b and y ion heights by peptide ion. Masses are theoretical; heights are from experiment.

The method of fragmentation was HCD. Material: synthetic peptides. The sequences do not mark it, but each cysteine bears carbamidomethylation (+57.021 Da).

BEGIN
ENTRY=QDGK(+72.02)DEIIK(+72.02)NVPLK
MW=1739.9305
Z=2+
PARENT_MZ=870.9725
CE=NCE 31
#1 357.250 / 100 "y3"
#2 883.561 / 53 "y7"
#3 147.113 / 45 "y1"
#4 1240.715 / 42 "y10"
#5 770.477 / 35 "y6"
#6 570.361 / 28 "y5"
#7 301.114 / 26 "b3"
#8 244.093 / 23 "b2"
#9 996.645 / 16 "y8"
#10 456.318 / 14 "y4"
#11 260.197 / 11 "y2"
#12 501.230 / 11 "b4"
#13 858.384 / 10 "b7"
#14 616.257 / 8 "b5"
#15 1497.852 / 7 "y12"
#16 1125.688 / 5 "y9"
#17 971.468 / 4 "b8"
#18 745.300 / 3 "b6"
#19 1171.584 / 2 "b9"
#20 442.284 / 2 "y7++"
#21 692.851 / 2 "b11++"
#22 1612.879 / 1 "y13"
#23 1594.832 / 1 "b13"
#24 1384.695 / 1 "b11"
END

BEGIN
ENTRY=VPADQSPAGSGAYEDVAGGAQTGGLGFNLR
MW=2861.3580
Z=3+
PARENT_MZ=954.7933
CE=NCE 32
#1 1038.485 / 100 "b12"
#2 606.336 / 94 "y5"
#3 833.463 / 92 "y8"
#4 1247.649 / 86 "y13"
#5 934.510 / 82 "y9"
#6 1318.686 / 64 "y14"
#7 1062.569 / 61 "y10"
#8 1445.618 / 52 "b15"
#9 1190.628 / 48 "y12"
#10 175.119 / 42 "y1"
#11 766.373 / 36 "b8"
#12 402.246 / 34 "y3"
#13 598.283 / 32 "b6"
#14 776.441 / 29 "y7"
#15 967.448 / 29 "b11"
#16 511.251 / 27 "b5"
#17 1133.606 / 25 "y11"
#18 910.427 / 24 "b10"
#19 288.203 / 22 "y2"
#20 549.314 / 21 "y4"
#21 719.420 / 20 "y6"
#22 1201.548 / 20 "b13"
#23 823.394 / 19 "b9"
#24 1330.591 / 13 "b14"
#25 1020.493 / 12 "y21++"
#26 383.193 / 11 "b4"
#27 197.128 / 10 "b2"
#28 695.336 / 7 "b7"
#29 624.328 / 6 "y13++"
#30 1615.724 / 6 "b17"
#31 1417.755 / 5 "y15"
#32 268.166 / 4 "b3"
#33 1544.686 / 3 "b16"
#34 948.466 / 3 "y19++"
#35 360.214 / 2 "y6++"
#36 467.759 / 2 "y9++"
#37 531.788 / 2 "y10++"
#38 912.947 / 2 "y18++"
#39 831.416 / 2 "y17++"
#40 1133.048 / 2 "y24++"
#41 1824.887 / 1 "y18"
#42 659.847 / 1 "y14++"
#43 1928.862 / 1 "b21"
END

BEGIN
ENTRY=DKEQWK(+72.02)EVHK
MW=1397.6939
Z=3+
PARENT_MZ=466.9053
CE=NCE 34
#1 147.113 / 100 "y1"
#2 284.172 / 83 "y2"
#3 512.283 / 73 "y4"
#4 712.399 / 73 "y5"
#5 383.240 / 36 "y3"
#6 898.478 / 24 "y6"
#7 373.172 / 23 "b3"
#8 244.129 / 22 "b2"
#9 501.230 / 22 "b4"
#10 449.743 / 21 "y6++"
#11 687.310 / 18 "b5"
#12 558.272 / 16 "b8++"
#13 356.703 / 12 "y5++"
#14 444.217 / 5 "b6++"
#15 187.090 / 5 "b3++"
#16 1016.468 / 3 "b7"
#17 642.341 / 3 "y9++"
#18 578.293 / 3 "y8++"
#19 887.426 / 2 "b6"
#20 1026.537 / 2 "y7"
#21 142.589 / 1 "y2++"
#22 513.772 / 1 "y7++"
#23 192.124 / 1 "y3++"
#24 1155.579 / 1 "y8"
#25 256.645 / 1 "y4++"
END